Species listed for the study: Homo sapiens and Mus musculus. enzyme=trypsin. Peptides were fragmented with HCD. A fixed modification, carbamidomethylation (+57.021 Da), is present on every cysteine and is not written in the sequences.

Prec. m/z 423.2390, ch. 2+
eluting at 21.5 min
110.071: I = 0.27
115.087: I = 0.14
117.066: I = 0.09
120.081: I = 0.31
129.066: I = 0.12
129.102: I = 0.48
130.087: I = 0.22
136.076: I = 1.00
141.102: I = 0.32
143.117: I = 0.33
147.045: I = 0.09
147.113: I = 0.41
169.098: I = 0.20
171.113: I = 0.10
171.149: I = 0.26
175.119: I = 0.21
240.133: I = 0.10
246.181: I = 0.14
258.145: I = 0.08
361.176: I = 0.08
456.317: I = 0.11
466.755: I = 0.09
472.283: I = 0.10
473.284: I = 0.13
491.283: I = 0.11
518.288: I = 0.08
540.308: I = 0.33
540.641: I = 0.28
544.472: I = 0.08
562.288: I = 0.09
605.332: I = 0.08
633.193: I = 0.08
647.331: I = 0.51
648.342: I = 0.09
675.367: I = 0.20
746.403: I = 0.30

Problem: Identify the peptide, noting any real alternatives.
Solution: {"VASPTSGVK": "firm, 99%"}

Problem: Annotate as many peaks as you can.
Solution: y(1)-H2O = 129.102, y(1)-NH3 = 130.087, a(2) = 143.117, y(1) = 147.113, b(2) = 171.113, b(3)-H2O = 240.133, y(2) = 246.181, b(3) = 258.145, y(5) = 491.283, y(7) = 675.367, y(8) = 746.403

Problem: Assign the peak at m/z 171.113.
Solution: That's b(2) at m/z 171.113, in other words the first 2 residues (VA), charge 1+.

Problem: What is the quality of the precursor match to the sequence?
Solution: Error -2.3 ppm vs. calculated m/z 423.2400.

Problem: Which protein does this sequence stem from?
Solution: Insulin receptor substrate 2 (IRS2, Q9Y4H2, Homo sapiens), residues 1098 to 1106.